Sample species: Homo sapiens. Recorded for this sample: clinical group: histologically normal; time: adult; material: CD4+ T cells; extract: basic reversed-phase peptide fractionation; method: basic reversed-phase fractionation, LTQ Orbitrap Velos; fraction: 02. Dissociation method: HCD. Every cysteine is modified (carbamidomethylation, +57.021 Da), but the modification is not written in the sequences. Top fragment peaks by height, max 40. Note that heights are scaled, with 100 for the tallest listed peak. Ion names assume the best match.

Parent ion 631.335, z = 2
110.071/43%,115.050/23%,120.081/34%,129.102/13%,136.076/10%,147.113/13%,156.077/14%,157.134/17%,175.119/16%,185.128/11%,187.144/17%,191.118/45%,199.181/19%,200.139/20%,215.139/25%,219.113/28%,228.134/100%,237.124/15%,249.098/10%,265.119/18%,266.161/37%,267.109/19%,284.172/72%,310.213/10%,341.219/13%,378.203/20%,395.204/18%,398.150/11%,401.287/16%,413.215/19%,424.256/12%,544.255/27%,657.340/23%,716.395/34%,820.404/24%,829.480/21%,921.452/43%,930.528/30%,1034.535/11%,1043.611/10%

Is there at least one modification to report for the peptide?
Yes. On the peptide: carbamylation on the N-terminus.

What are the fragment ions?
110.071 = immonium H, 115.050 = b1, 129.102 = y1-H2O, 136.076 = immonium Y, 147.113 = y1, 187.144 = int IT-CO, 200.139 = a2, 215.139 = int IT, 228.134 = b2, 237.124 = int TY-CO, 249.098 = int EH-H2O, 265.119 = int TY, 266.161 = y2-H2O, 267.109 = int EH, 284.172 = y2, 341.219 = b3, 378.203 = int ITY, 395.204 = y3-H2O, 398.150 = int MEH, 413.215 = y3, 424.256 = b4-H2O, 544.255 = y4, 657.340 = y5, 820.404 = y6, 921.452 = y7, 1034.535 = y8

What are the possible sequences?
(carb)-ALITYLMEHK
Certainty: 0.99

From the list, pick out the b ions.
b1, b2 and b3.

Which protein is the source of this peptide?
SWI/SNF-related matrix-associated actin-dependent regulator of chromatin subfamily A member 2 (SMARCA2, P51531), residues 761 to 770; number of other genes with the same peptide: 1.

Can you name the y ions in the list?
y1, y2, y3, y4, y5, y6, y7 and y8.